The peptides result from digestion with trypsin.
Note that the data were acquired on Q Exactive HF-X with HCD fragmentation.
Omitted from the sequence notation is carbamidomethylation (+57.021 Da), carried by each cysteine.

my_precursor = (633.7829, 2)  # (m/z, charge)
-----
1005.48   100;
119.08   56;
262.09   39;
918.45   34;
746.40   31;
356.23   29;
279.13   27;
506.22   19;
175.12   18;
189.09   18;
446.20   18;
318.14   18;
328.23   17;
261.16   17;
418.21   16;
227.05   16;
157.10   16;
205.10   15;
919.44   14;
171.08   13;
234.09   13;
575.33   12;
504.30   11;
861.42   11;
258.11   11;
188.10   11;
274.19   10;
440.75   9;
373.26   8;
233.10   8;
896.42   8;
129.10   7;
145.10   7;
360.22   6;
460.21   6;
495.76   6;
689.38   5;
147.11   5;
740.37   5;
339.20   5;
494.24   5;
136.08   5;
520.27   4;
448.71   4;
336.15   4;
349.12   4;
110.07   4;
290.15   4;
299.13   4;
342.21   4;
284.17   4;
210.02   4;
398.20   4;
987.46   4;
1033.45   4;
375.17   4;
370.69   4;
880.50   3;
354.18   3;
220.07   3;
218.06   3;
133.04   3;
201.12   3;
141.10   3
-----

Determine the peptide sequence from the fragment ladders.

Precursor neutral mass is 1265.551 Da (m/z 633.7829, charge state 2+).

For the y series, read from the C-terminus and start from water plus a proton (19.018):
y1 175.12: +156.10 = R
y2 274.19: +99.07 = V
y3 373.26: +99.07 = V
y4 504.30: +131.04 = M
y5 575.33: +71.03 = A
y6 689.38: +114.05 = N
y7 746.40: +57.02 = G
y8 861.42: +115.02 = D
y9 918.45: +57.03 = G
y10 1005.48: +87.03 = S
From the final y ion to the full peptide (MH+): 261.08 = possibly C(+57.02) + T, or M(+15.99) + N (order not shown)

b ions: N-terminus first, starting mass one proton (1.007):
b2 262.09: +261.08 = possibly C(+57.02) + T, or M(+15.99) + N (order not shown)
b3 349.12: +87.03 = S

These singly charged ions give only part of the sequence: (261.08 Da)SGDGNAMVVR.

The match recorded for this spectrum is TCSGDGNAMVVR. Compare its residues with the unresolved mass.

TC(+57.02) weighs 261.078, for the gap of 261.08.
Whole peptide: calculated 1265.549 Da, measured 1265.551.

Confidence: 99%
Peak annotations:
133.04 imm(C(cam))
175.12 y1+
234.09 a2+
262.09 b2+
274.19 y2+
349.12 b3+
356.23 y3-NH3+
373.26 y3+
494.24 y10-H2O++
504.30 y4+
575.33 y5+
689.38 y6+
746.40 y7+
861.42 y8+
918.45 y9+
987.46 y10-H2O+
1005.48 y10+